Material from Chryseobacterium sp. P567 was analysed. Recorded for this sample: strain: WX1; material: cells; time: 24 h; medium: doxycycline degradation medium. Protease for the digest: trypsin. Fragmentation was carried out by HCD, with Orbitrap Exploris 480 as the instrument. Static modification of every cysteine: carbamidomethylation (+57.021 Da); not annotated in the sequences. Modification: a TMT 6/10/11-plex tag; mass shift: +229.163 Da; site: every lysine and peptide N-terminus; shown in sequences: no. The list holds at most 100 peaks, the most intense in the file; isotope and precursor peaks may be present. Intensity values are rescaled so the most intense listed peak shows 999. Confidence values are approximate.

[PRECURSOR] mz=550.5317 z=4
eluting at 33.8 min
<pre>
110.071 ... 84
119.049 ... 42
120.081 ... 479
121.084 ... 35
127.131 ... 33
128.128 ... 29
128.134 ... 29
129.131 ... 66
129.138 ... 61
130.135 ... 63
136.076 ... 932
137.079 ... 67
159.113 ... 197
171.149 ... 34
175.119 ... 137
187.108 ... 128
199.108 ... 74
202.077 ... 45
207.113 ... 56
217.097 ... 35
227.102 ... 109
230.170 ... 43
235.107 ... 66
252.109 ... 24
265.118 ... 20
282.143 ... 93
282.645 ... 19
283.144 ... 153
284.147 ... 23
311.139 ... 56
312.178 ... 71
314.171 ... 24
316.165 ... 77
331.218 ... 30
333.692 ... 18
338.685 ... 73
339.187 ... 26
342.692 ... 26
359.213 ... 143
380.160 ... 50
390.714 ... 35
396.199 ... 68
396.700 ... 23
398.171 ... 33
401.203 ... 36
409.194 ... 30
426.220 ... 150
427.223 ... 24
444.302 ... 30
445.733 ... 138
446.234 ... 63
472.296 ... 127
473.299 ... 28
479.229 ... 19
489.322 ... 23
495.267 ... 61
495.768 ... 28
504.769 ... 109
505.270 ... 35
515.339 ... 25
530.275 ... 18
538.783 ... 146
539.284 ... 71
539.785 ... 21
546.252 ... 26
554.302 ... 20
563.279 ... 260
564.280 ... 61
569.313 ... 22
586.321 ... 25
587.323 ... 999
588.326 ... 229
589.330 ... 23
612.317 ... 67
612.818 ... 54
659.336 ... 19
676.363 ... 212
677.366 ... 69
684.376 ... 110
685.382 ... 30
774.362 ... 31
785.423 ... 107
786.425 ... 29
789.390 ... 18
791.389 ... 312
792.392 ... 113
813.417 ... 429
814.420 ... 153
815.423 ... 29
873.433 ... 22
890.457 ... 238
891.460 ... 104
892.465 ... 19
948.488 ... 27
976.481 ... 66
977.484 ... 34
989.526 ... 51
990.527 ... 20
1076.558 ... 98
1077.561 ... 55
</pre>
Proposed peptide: ELDPEYFSVVDIHNHR (99%)
Mods: only the fixed ones
Elemental formula: C96[13C]4H148N25[15N]O30
Calculated monoisotopic mass: 2198.0959 Da
Explained intensity: 94%
Backbone bonds with an ion: 15 of 15
Protein: tRNA dimethylallyltransferase (miaA, A0A411DK95)
Stretches of unproven order: none
Fragment assignments:
587.323  b3
136.076  Imm-Y
120.081  Imm-F
813.417  b5
791.389  y6
563.279  y4
890.457  y7
588.326  b3 M+1
676.363  y5
159.113  internal SV-CO
814.420  b5 M+1
283.144  internal YF-CO
426.220  y3
538.783  y9(2+)
359.213  b1
445.733  y7(2+)
175.119  y1
187.108  internal SV
472.296  b2
792.392  y6 M+1
684.376  b4
227.102  internal PE
785.423  a5
891.460  y7 M+1
1076.558  y9
282.143  y4(2+)
110.071  Imm-H
199.108  internal PE-CO
338.685  y5(2+)
539.284  y9(2+) M+1
312.178  y2
677.366  y5 M+1
396.199  y6(2+)
137.079  Imm-Y M+1
612.317  y10(2+)
235.107  internal FS
976.481  b6
129.131  tag reporter
130.135  tag reporter
446.234  y7(2+) M+1
129.138  tag reporter
495.267  y8(2+)
564.280  y4 M+1
207.113  internal FS-CO
311.139  internal YF
1077.561  y9 M+1
612.818  y10(2+) M+1
989.526  y8
380.160  internal YFS-H2O
230.170  intact tag
401.203  internal SVVD
217.097  internal FS-H2O
121.084  Imm-F M+1
977.484  b6 M+1
398.171  internal YFS
127.131  tag reporter
774.362  y6-NH3
444.302  a2
331.218  a1
409.194  y3-NH3
685.382  b4 M+1
815.423  b5 M+2
786.425  a5 M+1
128.134  tag reporter
128.128  tag reporter
495.768  y8(2+) M+1
473.299  b2 M+1
948.488  a6
339.187  y5(2+) M+1
546.252  y4-NH3
314.171  internal VVD
252.109  internal HN
427.223  y3 M+1
589.330  b3 M+2
396.700  y6(2+) M+1
284.147  internal YF-CO M+1
873.433  y7-NH3
569.313  b3-H2O
539.785  y9(2+) M+2
990.527  y8 M+1
892.465  y7 M+2
282.645  y4(2+) M+1
659.336  y5-NH3
530.275  y9-NH3(2+)